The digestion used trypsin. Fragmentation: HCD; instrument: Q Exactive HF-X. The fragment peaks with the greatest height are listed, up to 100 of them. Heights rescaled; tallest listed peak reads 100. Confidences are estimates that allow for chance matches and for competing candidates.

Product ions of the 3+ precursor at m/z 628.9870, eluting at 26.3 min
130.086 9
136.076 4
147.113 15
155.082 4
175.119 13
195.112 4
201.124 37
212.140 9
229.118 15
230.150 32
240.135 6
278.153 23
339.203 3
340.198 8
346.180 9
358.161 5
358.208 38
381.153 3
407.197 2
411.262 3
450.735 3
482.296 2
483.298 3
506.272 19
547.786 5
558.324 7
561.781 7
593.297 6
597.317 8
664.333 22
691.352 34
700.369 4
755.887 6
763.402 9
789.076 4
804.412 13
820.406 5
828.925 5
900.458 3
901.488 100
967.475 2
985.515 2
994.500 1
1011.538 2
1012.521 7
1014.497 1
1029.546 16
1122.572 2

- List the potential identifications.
  DLEQKEKNHVASVEMK [99%]

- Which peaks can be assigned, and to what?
    201.124 a2+
  278.153 y2+
  664.333 y6+
  147.113 y1+
  229.118 b2+
  804.412 b14++
  130.086 y1-NH3+
  763.402 y7+
  561.781 b9++
  593.297 y5+
  755.887 y13-NH3++
  828.925 y14++
  358.161 b3+
  820.406 y14-NH3++
  700.369 y12++
  450.735 y8++
  900.458 y8+
  407.197 y3+
  967.475 b8-H2O+
  1014.497 y9+

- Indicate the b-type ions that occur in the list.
  b2, b3, b9 and b14.

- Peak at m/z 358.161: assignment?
  The peak at m/z 358.161 comes from b3+, that is, the first 3 residues (DLE), charge 1+.